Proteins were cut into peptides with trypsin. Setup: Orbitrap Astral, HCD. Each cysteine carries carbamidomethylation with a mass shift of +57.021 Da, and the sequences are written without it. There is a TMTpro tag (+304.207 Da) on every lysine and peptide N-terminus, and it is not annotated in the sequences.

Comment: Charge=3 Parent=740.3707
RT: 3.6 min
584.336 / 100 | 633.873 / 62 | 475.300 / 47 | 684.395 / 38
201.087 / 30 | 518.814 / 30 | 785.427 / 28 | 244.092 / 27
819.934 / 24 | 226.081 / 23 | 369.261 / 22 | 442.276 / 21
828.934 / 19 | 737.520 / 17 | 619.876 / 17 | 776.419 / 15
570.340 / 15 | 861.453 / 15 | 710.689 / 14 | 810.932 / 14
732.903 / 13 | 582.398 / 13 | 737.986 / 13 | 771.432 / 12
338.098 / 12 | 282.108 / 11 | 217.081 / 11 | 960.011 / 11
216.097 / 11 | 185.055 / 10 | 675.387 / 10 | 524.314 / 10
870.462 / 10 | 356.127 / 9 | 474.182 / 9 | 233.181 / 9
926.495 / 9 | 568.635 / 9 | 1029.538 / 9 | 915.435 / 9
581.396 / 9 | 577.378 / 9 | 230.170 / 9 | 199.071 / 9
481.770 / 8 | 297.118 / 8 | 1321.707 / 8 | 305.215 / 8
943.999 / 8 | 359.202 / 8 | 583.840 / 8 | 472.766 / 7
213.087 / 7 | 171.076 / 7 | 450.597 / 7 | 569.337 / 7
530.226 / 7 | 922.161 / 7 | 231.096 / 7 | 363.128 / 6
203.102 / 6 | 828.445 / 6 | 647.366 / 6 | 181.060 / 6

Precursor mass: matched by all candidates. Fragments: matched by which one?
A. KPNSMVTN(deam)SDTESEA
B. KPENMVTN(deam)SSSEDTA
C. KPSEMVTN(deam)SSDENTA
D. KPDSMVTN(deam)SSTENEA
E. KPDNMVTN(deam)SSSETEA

D, that is, KPDSMVTN(deam)SSTENEA.

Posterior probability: 95%
Identified fragments: 199.071 -> internal-TN(deam)-H2O, 201.087 -> y(2)-H2O, 203.102 -> internal-TE-CO, 213.087 -> internal-PD, 216.097 -> internal-EN-CO, 217.081 -> internal-TN(deam), 226.081 -> internal-EN-H2O, 231.096 -> internal-TE, 244.092 -> internal-EN, 305.215 -> whole tag, 369.261 -> b(1) 2+, 474.182 -> internal-TENE, 475.300 -> b(3) 2+, 518.814 -> b(4) 2+, 530.226 -> internal-PDSMV, 584.336 -> b(5) 2+, 633.873 -> b(6) 2+, 675.387 -> b(7)-H2O 2+, 684.395 -> b(7) 2+, 732.903 -> b(8)-H2O 2+, 737.520 -> b(1), 776.419 -> b(9)-H2O 2+, 785.427 -> b(9) 2+, 819.934 -> b(10)-H2O 2+, 828.934 -> b(10) 2+, 870.462 -> b(11)-H2O 2+, 943.999 -> b(12) 2+